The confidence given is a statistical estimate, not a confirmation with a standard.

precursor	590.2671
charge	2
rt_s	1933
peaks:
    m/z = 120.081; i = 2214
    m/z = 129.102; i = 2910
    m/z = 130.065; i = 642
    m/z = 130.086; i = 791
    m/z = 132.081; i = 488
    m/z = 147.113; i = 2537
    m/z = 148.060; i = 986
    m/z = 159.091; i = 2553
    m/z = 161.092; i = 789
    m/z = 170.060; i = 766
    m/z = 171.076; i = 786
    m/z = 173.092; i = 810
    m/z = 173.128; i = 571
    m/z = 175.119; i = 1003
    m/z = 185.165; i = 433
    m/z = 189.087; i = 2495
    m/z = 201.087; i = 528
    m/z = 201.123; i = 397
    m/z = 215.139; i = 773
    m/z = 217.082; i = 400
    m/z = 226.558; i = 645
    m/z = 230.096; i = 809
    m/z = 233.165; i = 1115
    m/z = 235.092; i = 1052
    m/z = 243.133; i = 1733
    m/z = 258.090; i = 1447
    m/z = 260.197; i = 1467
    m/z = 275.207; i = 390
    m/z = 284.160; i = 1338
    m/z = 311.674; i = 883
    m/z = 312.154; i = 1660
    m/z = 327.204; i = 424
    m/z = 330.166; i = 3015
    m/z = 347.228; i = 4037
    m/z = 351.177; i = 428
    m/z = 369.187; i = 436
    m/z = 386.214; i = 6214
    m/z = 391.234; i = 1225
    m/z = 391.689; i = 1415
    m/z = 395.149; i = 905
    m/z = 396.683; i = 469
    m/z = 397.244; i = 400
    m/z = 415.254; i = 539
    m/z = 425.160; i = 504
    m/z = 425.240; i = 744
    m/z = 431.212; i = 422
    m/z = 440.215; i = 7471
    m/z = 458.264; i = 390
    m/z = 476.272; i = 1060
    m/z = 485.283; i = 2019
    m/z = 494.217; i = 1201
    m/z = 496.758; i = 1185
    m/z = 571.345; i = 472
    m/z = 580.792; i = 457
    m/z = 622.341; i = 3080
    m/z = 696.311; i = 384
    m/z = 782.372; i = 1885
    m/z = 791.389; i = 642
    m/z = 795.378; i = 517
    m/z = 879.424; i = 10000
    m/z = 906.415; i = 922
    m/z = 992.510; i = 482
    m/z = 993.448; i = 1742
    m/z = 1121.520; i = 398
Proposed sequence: WSDGREITSE
Assignment confidence: leaning
Other contenders: none close
Fragment ions: {"148.060": "y1", "235.092": "y2", "791.389": "y7", "906.415": "y8", "993.448": "y9", "217.082": "y2-H2O", "431.212": "y4-H2O", "159.091": "imm(W)"}

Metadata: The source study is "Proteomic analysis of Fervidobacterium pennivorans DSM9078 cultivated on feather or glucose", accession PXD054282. Species of origin: Fervidobacterium pennivorans DSM 9078. Recorded for this sample: strain: DSM 9078; genome: CP003260. The protease used was trypsin. Acquisition instrument: Orbitrap Exploris 480.